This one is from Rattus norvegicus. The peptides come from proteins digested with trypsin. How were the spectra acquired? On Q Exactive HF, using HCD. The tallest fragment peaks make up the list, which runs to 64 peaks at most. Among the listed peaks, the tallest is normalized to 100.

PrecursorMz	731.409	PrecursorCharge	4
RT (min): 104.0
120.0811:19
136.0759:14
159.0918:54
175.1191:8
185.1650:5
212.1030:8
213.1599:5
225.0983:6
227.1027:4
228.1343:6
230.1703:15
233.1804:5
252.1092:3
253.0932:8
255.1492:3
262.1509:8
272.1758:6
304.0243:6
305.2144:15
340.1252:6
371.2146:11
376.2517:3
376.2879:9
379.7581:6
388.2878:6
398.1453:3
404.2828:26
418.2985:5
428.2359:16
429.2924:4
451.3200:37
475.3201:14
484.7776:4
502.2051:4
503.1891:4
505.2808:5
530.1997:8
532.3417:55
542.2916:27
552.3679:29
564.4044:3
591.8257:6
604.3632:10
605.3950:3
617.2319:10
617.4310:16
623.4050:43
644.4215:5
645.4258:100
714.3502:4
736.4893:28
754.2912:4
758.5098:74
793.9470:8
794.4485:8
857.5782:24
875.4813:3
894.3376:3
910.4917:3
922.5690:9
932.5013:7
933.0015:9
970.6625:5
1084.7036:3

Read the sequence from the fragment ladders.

At charge 4+, a precursor m/z of 731.409 gives a neutral mass of 2921.607 Da.

y ions in order from the C-terminus, measured from water plus a proton (19.018):
y1 451.3200: +432.3022 = K(+304.21)
y2 552.3679: +101.0479 = T
y3 623.4050: +71.0371 = A
y4 736.4893: +113.0843 = L/I
y5 922.5690: +186.0797 = W
Between the last y ion and the whole peptide (MH+): 2000.05 = a gap, left open

b series (read from the N-terminus; start 1.007, a proton):
b1 404.2828: +403.2755 = V with the terminal +304.21
b2 475.3201: +71.0373 = A
b3 532.3417: +57.0216 = G
b4 645.4258: +113.0841 = L/I
b5 758.5098: +113.0840 = L/I
b6 857.5782: +99.0684 = V
b7 970.6625: +113.0843 = L/I
b8 1084.7036: +114.0411 = N

Between the cleavages of b 1084.7036 and y 922.5690, by the precursor mass: 916.35 = a gap, left open

These singly charged ions give only part of the sequence: (tmtpro)-VAGLLVLN(916.35 Da)WLATK(tmtpro). L stands for leucine or isoleucine, which have the same mass.

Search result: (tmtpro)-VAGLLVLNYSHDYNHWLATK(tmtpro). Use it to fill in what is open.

916.35 = YSHDYNH (calculated 916.346)
Peptide mass: 2921.605 Da (calculated).

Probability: 99%
Labelled peaks:
* 451.3200 = y1
* 552.3679 = y2
* 623.4050 = y3
* 736.4893 = y4
* 922.5690 = y5
* 404.2828 = b1
* 475.3201 = b2
* 532.3417 = b3
* 645.4258 = b4
* 758.5098 = b5
* 857.5782 = b6
* 970.6625 = b7
* 1084.7036 = b8
* 793.9470 = b12(2+)
* 875.4813 = b13(2+)
* 932.5013 = b14(2+)
* 605.3950 = y3-18
* 376.2879 = a1
* 617.4310 = a4
* 185.1650 = internal LV-28
* 213.1599 = internal LV
* 225.0983 = internal SH
* 228.1343 = internal LN
* 252.1092 = internal NH
* 253.0932 = internal HD
* 340.1252 = internal SHD
* 502.2051 = internal NYSH
* 503.1891 = internal YSHD
* 530.1997 = internal HDYN
* 136.0759 = immonium Y
* 159.0918 = immonium W
* 305.2144 = tag ion
* 794.4485 = b12(2+) iso1
* 933.0015 = b14(2+) iso1